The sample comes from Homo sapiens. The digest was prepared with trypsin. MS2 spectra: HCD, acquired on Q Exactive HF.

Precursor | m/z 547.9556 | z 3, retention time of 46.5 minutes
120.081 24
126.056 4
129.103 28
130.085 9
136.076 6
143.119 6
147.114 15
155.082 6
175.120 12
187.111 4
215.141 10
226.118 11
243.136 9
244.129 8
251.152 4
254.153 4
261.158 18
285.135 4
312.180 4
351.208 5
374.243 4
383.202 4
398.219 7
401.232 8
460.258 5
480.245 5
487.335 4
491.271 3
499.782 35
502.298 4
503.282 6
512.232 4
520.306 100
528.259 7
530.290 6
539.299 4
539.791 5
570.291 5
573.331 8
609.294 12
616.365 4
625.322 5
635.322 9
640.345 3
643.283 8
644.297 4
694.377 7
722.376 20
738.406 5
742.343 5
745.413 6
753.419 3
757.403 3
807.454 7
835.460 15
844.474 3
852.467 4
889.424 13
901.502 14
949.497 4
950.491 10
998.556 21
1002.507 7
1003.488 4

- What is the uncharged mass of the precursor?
  1640.845 Da. Working: subtract the proton mass 1.00728 from the m/z, then multiply by 3.

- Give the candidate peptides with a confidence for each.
  1. LQ[Deamidated]LFHLFVDSEHR, 0.98

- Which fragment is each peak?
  {"120.081": "imm. F", "889.424": "y(7)", "175.120": "y(1)", "215.141": "a(2)", "243.136": "b(2)", "643.283": "y(5)", "1002.507": "y(8)", "528.259": "y(4)", "503.282": "b(4)", "570.291": "y(9) 2+", "742.343": "y(6)", "312.180": "y(2)", "753.419": "b(6)", "640.345": "b(5)"}

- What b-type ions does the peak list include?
  b2, b4, b5 and b6.

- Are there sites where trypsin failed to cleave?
  Zero missed sites.